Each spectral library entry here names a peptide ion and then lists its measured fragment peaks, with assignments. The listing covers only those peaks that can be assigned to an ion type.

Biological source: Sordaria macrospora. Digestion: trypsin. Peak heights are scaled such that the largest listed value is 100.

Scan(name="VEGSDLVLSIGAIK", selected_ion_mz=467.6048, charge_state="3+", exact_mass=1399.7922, moz=[129.102,130.087,147.112,185.165,201.123,213.159,229.118,242.077,242.149,258.145,260.087,260.197,286.138,298.138,316.150,328.188,329.182,331.232,345.174,355.231,373.171,388.255,389.130,415.220,470.187,488.197,501.339,570.361,573.286,583.271,588.371,601.282,672.351,682.338,683.442,700.350,701.456], RelativeIntensity=[6,5,13,7,21,6,18,3,7,7,5,18,3,1,2,3,21,7,4,2,7,38,11,2,7,18,29,2,14,17,100,36,3,2,5,8,97], ann=["y1-H2O","y1-NH3","y1","int(LV-CO)","a2","int(LV)","b2","int(GSD-H2O)","int(IGA)","a3","int(GSD)","y2","b3","int(SDL-H2O)","int(SDL)","int(DLV)","int(SIGA)","y3","a4","int(IGAI)","b4","y4","int(EGSD)","int(SDLV)","b5-H2O","b5","y5","y6-H2O","a6","b6-H2O","y6","b6","a7","b7-H2O","y7-H2O","b7","y7"])
Assignment confidence: 99%